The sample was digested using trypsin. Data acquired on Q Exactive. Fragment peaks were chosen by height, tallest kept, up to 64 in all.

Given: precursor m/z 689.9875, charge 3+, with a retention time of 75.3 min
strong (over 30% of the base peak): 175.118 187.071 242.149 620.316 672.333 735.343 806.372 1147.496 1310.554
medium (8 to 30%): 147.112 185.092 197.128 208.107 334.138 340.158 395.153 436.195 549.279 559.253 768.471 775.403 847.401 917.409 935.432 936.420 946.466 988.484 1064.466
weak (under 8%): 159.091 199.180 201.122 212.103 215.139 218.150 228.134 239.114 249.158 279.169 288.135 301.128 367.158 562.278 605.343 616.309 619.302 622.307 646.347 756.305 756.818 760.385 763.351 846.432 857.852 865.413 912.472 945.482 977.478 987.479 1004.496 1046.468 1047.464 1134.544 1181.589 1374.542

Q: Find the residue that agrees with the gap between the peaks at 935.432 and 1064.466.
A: That is a gap of 129.034, so it matches glutamate (E) (residue mass 129.043).

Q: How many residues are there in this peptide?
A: Its length is 18 residues.

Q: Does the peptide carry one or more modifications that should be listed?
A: Yes, specifically oxidation on M9 and carbamidomethylation on C16.

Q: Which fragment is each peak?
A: 175.118 y1 +R, 436.195 y3 +C[Carbamidomethyl]T, 549.279 y4 +L, 620.316 y5 +A, 735.343 y6 +D, 806.372 y7 +A, 935.432 y8 +E, 1064.466 y9 +E, 756.305 y12^2 +HYM[Oxidation], 242.149 b3 +GAI, 1004.496 b9, 917.409 y8-H2O, 1147.496 y10-CH4SO, 340.158 TTH internal

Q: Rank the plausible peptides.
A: GAILTTHYM[Oxidation]EEADALC[Carbamidomethyl]TR (confidence 99%)